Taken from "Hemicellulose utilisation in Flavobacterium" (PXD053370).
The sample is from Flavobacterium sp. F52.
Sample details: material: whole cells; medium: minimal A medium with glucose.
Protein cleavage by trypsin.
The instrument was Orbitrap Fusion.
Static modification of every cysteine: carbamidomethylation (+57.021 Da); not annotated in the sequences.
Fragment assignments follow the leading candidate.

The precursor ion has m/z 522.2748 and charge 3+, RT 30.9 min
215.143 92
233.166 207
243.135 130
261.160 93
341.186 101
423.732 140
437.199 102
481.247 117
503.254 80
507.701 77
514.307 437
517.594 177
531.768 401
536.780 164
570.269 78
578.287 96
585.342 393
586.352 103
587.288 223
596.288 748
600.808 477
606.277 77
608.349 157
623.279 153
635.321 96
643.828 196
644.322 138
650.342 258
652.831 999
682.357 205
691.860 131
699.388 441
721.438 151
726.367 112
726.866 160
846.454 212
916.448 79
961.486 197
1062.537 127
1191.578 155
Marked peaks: 652.831 y11²⁺, 596.288 y10²⁺, 699.388 y6, 514.307 y4, 531.768 y9²⁺, 585.342 y5, 587.288 y10-H2O²⁺, 846.454 y7, 233.166 a2, 682.357 y6-NH3, 961.486 y8, 643.828 y11-H2O²⁺, 726.866 y12²⁺ M+1, 1191.578 y10, 423.732 y7²⁺, 644.322 y11-NH3²⁺, 243.135 int IE, 1062.537 y9, 481.247 y8²⁺, 726.367 y12²⁺, 261.160 b2
Likeliest peptide: LFIETDFNAPNKR (99%)
PTMs: none; Elemental formula: C71H109N19O21; Mass error: -1.3 ppm; Intensity explained: 69%; Cleavages seen: 9 of 12; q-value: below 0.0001; Stretches of unproven order: P10-R13